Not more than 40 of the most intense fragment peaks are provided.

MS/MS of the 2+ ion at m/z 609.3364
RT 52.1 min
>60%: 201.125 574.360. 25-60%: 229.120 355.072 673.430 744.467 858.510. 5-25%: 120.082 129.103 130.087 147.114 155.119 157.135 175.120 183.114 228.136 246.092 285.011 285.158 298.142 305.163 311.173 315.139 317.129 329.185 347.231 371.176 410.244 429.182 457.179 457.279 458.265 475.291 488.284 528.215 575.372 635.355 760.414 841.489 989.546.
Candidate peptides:
#1 N[Deamidated]LMNAVVQTVK: near certain, 99%
Monoisotopic mass: 1216.6486 Da; Precursor mass error: +7.9 ppm; Backbone bonds with an ion: 8 of 10; Measured neutral mass: 1216.658 Da; Stretches of unproven order: N1-L2, T9-V10
Explained peaks: 147.114 [y1], 347.231 [y3], 475.291 [y4], 574.360 [y5], 673.430 [y6], 744.467 [y7], 858.510 [y8], 989.546 [y9], 229.120 [b2], 129.103 [y1-H2O], 130.087 [y1-NH3], 457.279 [y4-H2O], 458.265 [y4-NH3], 841.489 [y8-NH3], 457.179 [b4-NH3], 528.215 [b5-NH3], 201.125 [a2], 228.136 [int VQ], 246.092 [int MN], 285.158 [int NAV], 311.173 [int VQT-H2O], 317.129 [int MNA], 329.185 [int VQT]

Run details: Sampled organism(s): Homo sapiens. The protease here was trypsin. Ion dissociation was performed by HCD.